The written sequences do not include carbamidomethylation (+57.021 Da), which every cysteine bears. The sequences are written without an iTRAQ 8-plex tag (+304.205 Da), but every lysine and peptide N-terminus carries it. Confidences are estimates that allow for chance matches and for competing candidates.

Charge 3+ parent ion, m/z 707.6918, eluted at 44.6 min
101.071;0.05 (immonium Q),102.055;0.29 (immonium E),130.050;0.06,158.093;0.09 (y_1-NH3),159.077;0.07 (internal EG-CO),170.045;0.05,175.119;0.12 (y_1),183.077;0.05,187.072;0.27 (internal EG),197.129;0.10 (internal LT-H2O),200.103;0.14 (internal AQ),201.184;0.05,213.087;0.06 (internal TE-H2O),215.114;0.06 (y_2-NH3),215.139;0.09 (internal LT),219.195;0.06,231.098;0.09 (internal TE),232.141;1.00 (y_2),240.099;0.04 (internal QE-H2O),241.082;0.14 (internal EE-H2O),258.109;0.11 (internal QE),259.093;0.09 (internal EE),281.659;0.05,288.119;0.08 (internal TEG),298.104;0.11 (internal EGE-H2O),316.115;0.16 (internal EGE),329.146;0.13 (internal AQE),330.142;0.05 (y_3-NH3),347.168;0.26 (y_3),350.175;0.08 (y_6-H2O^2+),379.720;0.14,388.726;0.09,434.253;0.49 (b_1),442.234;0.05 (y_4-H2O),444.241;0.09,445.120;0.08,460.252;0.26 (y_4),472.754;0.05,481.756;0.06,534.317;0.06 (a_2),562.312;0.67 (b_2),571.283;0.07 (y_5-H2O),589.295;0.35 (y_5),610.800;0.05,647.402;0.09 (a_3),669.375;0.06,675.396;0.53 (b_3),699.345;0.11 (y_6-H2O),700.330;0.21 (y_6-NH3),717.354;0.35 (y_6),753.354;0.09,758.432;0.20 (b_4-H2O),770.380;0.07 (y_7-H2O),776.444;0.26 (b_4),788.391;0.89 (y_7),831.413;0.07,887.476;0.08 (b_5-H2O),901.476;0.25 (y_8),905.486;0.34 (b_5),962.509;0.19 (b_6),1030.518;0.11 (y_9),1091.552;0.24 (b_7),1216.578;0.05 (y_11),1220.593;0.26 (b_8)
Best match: EQLTEGEEIAQEIDGR
Certainty: 99%
Could also be: n/a
Explained intensity: 90% | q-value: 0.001

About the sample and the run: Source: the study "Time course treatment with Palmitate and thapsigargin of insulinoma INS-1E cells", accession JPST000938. The biological source of the sample is Rattus rattus. Conditions of this sample: material: INS-1E insulinoma cells; strain: INS-1E. Proteolytic enzyme: trypsin. The peptide ions were fragmented by HCD; the mass spectrometer was LTQ Orbitrap Velos.